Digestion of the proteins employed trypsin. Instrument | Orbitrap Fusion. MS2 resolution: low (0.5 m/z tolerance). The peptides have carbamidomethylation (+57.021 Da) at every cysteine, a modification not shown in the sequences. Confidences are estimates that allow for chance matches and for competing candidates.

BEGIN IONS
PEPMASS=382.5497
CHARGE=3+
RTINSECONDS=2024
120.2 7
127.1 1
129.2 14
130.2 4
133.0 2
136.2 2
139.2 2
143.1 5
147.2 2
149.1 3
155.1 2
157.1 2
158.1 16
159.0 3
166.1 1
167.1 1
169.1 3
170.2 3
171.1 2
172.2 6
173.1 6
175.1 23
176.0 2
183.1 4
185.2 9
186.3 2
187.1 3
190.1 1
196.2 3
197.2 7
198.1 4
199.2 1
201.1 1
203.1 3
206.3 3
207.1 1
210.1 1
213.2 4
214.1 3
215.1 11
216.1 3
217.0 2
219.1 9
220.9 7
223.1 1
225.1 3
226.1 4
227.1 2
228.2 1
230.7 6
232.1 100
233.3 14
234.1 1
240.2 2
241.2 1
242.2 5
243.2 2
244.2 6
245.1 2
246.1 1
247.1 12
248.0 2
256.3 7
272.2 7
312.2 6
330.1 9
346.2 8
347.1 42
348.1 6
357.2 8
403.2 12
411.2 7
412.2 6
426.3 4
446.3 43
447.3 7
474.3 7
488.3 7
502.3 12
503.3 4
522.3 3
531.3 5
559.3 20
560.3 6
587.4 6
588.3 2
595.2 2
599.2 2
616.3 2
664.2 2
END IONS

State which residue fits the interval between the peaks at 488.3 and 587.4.
The distance between the peaks is 99.1, which fits the residue mass of valine (V), 99.1.

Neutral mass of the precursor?
1144.627 Da. Working: subtract the proton mass 1.00728 from the m/z, then multiply by 3.

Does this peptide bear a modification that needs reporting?
None to report.

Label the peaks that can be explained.
y(1)-NH3+ = 158.1, y(1)+ = 175.1, y(2)-NH3+ = 215.1, b(2)-NH3+ = 225.1, y(2)+ = 232.1, b(2)+ = 242.2, y(6)++ or y(3)-NH3+ = 330.1, y(3)+ = 347.1, b(3)+ = 357.2, y(4)+ = 446.3, y(4)+ iso1 = 447.3, b(4)+ = 488.3, y(5)+ = 559.3, y(5)+ iso1 = 560.3, b(5)+ = 587.4, b(5)+ iso1 = 588.3

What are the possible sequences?
IKDMVIVDGR, confident, 99%

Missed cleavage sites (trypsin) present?
Number missed: 1, directly after K2.

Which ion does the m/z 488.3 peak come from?
The ion at m/z 488.3 is b(4)+, corresponding to the first 4 residues (IKDM), charge 1+.

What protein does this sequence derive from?
Acyl-CoA ligase FadD31 (MSMEI_4200, I7G4U9), residues 494 to 503 (not unique: other genes encoding it, 1).

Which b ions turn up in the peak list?
b2, b3, b4 and b5.